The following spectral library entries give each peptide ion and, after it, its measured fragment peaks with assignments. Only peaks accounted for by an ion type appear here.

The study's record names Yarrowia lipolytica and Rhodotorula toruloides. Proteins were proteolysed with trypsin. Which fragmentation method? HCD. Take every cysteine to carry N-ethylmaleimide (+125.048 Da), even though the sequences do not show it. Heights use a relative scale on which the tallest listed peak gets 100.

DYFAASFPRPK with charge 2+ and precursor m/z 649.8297
873.490, 100 = y8 | 802.457, 95 = y7 | 731.420, 80 = y6 | 251.102, 59 = a2 | 279.097, 50 = b2 | 426.166, 45 = b3 |
497.320, 42 = y4 | 1020.564, 38 = y9 | 120.080, 35 = imm(F) | 510.786, 32 = y9^2 | 644.387, 25 = y5 | 497.203, 23 = b4 |
592.316, 11 = y10^2 | 437.250, 11 = y8^2 | 136.075, 11 = imm(Y) | 568.241, 9 = b5 | 1055.490, 8 = b9 | 244.166, 7 = y2 |
219.112, 6 = internal FA | 191.118, 6 = internal FA-28 | 540.246, 6 = a5 | 290.149, 5 = internal FAA | 655.276, 5 = b6 | 129.102, 4 = y1-18 |
147.112, 3 = y1
How sure: secure, 99%

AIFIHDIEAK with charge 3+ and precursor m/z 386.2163
157.132, 100 = a2 | 356.684, 76 = y6^2 | 712.361, 66 = y6 | 233.164, 52 = internal IF-28 | 120.080, 40 = imm(F) | 218.149, 40 = y2 |
575.302, 29 = y5 | 486.760, 28 = y8^2 | 495.219, 25 = internal HDIE | 110.070, 22 = imm(H) | 253.092, 22 = internal HD | 129.101, 20 = y1-18 |
147.112, 18 = y1 | 413.226, 17 = y7^2 | 366.176, 15 = internal IHD | 460.276, 14 = y4 | 513.244, 11 = internal FIHD | 130.085, 11 = y1-17 |
185.127, 11 = b2 | 398.217, 11 = internal FIH | 825.445, 10 = y7 | 261.158, 10 = internal IF | 201.122, 9 = y2-17 | 200.138, 6 = y2-18 |
694.349, 6 = y6-18 | 329.180, 5 = y3-18 | 358.160, 5 = internal DIE | 251.149, 4 = internal IH | 347.191, 4 = y3 | 543.302, 4 = y9^2 |
229.117, 3 = internal DI | 972.511, 2 = y8
How sure: secure, 99%

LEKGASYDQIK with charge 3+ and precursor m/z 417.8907
881.436, 100 = y8 | 503.283, 94 = y4 | 136.075, 93 = imm(Y) | 129.101, 90 = y1-18 | 560.785, 69 = y10-18^2 | 666.346, 52 = y5 |
496.763, 35 = y9-17^2 | 505.268, 34 = y9^2 | 260.196, 33 = y2 | 753.374, 28 = y6 | 147.112, 26 = y1 | 130.085, 26 = y1-17 |
370.243, 24 = y3-18 | 371.229, 24 = b3 | 586.321, 21 = b6 | 215.138, 20 = a2 | 569.792, 18 = y10^2 | 388.251, 17 = y3 |
407.157, 15 = internal YDQ | 735.365, 13 = y6-18 | 824.416, 12 = y7 | 404.205, 11 = y7-17^2 | 499.281, 11 = b5
How sure: secure, 99%

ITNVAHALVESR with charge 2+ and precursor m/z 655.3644
882.486, 100 = y8 | 811.449, 93 = y7 | 674.388, 57 = y6 | 598.827, 55 = y11^2 | 548.302, 47 = y10^2 | 262.151, 43 = y2 |
1095.596, 25 = y10 | 329.183, 24 = b3 | 311.172, 24 = b3-18 | 603.351, 23 = y5 | 981.555, 19 = y9 | 428.252, 18 = b4 |
406.228, 18 = y7^2 | 400.256, 16 = a4 | 209.102, 14 = internal AH | 110.071, 14 = imm(H) | 490.264, 14 = y4 | 646.364, 12 = precursor-18^2 |
216.098, 12 = internal TN | 491.277, 12 = y9^2 | 707.386, 12 = b7 | 1048.578, 11 = b10 | 499.286, 11 = b5 | 315.168, 11 = internal TNV |
636.346, 11 = b6 | 919.544, 10 = b9 | 187.144, 10 = a2 | 175.119, 9 = y1 | 215.139, 8 = b2 | 391.193, 8 = y3 |
280.141, 8 = internal AHA | 441.747, 7 = y8^2 | 608.351, 7 = a6 | 197.128, 6 = b2-18 | 285.158, 6 = internal NVA | 386.204, 5 = internal TNVA |
198.087, 4 = internal TN-18
How sure: secure, 99%